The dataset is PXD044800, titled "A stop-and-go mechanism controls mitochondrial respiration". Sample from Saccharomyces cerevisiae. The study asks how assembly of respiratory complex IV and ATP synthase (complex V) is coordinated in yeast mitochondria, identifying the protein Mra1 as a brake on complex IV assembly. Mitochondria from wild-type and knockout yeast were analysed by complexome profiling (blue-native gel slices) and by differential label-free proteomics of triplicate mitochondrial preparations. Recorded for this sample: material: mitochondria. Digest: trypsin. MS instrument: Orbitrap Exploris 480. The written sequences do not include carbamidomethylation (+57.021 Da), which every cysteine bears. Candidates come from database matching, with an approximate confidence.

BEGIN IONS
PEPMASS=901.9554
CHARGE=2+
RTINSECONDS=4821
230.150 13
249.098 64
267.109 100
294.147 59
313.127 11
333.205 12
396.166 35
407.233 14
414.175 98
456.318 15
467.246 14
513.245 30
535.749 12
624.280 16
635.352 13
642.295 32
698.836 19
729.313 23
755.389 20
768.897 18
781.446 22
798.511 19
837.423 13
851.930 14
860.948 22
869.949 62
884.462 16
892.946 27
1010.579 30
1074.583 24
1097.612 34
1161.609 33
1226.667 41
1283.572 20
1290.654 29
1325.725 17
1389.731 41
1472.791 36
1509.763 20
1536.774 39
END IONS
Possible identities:
- EHFVESPDKVDLIM(+15.99)K - 99%
Precursor mass error: +2.3 ppm | Intensity explained: 85% | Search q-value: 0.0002 | From protein: Probable 2-methylcitrate dehydratase (PDH1, Q12428) | Residues: 480-494 | Taxon: Saccharomyces cerevisiae
Peak labels: y2 294.15 | y3 407.23 | y5 635.35 | y9 1074.58 | y10 1161.61 | y11 1290.65 | y12 1389.73 | y13 1536.77 | y13²⁺ 768.90 | y14²⁺ 837.42 | b2 267.11 | b3 414.18 | b4 513.25 | b5 642.30 | b6 729.31 | b11 1283.57 | b12²⁺ 698.84 | b13 1509.76 | b13²⁺ 755.39 | y2-CH4SO 230.15 | y4-CH4SO 456.32 | y9-CH4SO 1010.58 | y10-CH4SO 1097.61 | y12-CH4SO 1325.73 | y13-CH4SO 1472.79 | b2-H2O 249.10 | b3-H2O 396.17 | b5-H2O 624.28 | prec-CH4SO²⁺ 869.95 | prec-H2O²⁺ 892.95